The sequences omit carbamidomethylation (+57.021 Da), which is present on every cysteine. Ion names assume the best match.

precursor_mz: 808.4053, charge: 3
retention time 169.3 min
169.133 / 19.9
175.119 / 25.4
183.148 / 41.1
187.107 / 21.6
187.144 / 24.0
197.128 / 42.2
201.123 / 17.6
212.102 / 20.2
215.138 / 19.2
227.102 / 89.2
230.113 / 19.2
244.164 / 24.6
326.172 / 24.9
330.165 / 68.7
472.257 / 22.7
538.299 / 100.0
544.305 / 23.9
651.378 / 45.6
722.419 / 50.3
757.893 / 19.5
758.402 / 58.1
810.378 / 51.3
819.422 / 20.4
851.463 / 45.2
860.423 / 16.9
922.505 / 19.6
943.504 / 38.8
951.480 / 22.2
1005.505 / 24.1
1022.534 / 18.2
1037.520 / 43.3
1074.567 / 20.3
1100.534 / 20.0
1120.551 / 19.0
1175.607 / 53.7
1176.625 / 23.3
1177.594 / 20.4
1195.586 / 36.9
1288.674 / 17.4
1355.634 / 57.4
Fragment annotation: 175.119 is y1, 538.299 is y4, 651.378 is y5, 722.419 is y6, 851.463 is y7, 922.505 is y8, 1037.520 is y9, 1195.586 is y11, 1355.634 is y12, 215.138 is b2, 330.165 is b3, 1120.551 is y10-H2O, 1177.594 is y11-H2O, 197.128 is b2-H2O, 951.480 is b9-H2O, 187.144 is a2, 201.123 is internal-VT
First choice: TLDVLGPCLVCGTDAEAIYVTR
Estimated confidence: confident
Mods: only the fixed ones | Molecular formula: C104H171N27O35S2 | Bonds covered: 11 of 21 | Species: Homo sapiens | Observed mass: 2422.194 Da | Order not fixed by the main ion series: T1-L2, V4-V10, G12-T13, Y19-T21

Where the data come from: Material from Homo sapiens was analysed. Experimental condition: strain: K562; treatment: none (nuclear proteome); extract: nuclear extract, FASP digest; method: label-free, SAX fractionation; fraction: SAX pH 3. How were the ions fragmented? By HCD.